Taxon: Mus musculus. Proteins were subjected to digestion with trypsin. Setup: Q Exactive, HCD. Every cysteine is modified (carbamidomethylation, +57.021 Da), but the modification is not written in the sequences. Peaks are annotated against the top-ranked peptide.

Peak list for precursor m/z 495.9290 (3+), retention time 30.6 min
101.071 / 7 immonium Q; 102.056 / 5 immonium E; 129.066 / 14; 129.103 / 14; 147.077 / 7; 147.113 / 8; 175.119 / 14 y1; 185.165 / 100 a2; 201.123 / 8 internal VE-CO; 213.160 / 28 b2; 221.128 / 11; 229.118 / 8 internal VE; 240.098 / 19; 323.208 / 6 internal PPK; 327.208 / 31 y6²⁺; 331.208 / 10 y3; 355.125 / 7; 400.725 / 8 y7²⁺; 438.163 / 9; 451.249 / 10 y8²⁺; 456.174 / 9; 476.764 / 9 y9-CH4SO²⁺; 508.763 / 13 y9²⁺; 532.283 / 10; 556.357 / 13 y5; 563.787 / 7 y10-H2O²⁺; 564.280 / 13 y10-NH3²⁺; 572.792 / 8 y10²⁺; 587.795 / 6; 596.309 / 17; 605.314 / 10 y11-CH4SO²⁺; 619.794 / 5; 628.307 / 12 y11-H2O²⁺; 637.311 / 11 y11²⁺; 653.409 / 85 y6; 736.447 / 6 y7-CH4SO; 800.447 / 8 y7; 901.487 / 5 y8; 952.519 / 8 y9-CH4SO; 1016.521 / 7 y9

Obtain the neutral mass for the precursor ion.
By the relation M = (m/z − 1.00728) × 3, M is 1484.765 Da.

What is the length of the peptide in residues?
Peptide length = 13 residues.

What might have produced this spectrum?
{"IVEQDTM(ox)PPKGVR": "99%"}

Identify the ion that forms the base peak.
mz=185.165; ion=a2; description=the first 2 residues (IV), charge 1+, minus CO

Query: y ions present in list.
y1, y3, y5, y6, y7, y8, y9, y10 and y11.

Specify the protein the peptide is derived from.
Putative ATP-dependent RNA helicase Pl10 (D1Pas1, P16381), residues 363 to 375; the same sequence is also encoded elsewhere (other genes: 2).

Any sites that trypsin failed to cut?
The chain stayed uncut after K10, which makes 1.